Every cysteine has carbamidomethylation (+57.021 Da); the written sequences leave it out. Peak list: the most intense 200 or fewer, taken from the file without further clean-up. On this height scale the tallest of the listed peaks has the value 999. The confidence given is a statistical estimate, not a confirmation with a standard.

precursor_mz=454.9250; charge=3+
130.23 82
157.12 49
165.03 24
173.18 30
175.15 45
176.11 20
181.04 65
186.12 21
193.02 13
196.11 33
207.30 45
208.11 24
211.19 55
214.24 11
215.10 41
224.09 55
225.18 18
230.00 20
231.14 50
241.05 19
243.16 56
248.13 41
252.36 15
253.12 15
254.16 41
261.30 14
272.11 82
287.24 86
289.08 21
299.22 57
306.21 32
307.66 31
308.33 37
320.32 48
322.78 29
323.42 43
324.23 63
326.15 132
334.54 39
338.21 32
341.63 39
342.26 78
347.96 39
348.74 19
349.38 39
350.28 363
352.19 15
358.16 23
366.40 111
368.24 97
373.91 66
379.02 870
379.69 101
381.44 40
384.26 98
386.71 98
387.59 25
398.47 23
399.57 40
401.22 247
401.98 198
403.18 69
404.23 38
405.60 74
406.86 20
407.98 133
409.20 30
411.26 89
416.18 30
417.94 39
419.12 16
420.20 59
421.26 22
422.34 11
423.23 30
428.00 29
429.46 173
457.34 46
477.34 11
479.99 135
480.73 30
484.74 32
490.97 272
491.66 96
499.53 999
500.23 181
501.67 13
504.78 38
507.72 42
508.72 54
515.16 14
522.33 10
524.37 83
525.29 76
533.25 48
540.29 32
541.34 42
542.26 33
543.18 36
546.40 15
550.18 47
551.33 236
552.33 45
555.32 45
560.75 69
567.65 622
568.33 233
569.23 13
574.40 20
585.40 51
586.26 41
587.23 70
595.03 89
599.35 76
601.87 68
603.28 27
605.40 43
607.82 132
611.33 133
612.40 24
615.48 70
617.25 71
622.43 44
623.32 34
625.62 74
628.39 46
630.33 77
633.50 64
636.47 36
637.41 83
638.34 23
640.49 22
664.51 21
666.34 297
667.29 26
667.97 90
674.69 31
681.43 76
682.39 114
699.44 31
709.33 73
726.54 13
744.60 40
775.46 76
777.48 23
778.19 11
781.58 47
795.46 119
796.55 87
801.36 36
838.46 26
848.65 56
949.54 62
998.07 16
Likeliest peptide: [Formyl]-LSHNAIASLRPR (confidence 85%) or anything else (confidence 15%)
Modifications: formylation on the N-terminus
Monoisotopic mass: 1361.7528 Da
Share of listed intensity explained: 36%
Organism: Homo sapiens
Observed mass: 1361.753 Da
Peak labels: y9++ 499.53; y10+++ 379.02; y10++ 567.65; y6++ 350.28; b5+ 551.33; y11+++ 407.98; y11++ or y5-NH3+ 611.33; b3+ 366.40; b7++ 368.24; b11++ 595.03; y3-NH3+ 411.26; y4-NH3+ 524.37; y2+ 272.11; y5+ 628.39; b5+ M+1 552.33; y1+ 175.15; y4+ 541.34; y6+ 699.44

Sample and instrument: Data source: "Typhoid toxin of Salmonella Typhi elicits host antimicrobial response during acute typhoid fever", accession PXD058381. The sample was obtained from Homo sapiens. Sample details: material: blood plasma, immunodepleted of 14 abundant proteins. The protease used was trypsin. MS instrument: LTQ Orbitrap Elite | fragmentation: CID. Expect fragment mass errors of up to 0.5 m/z.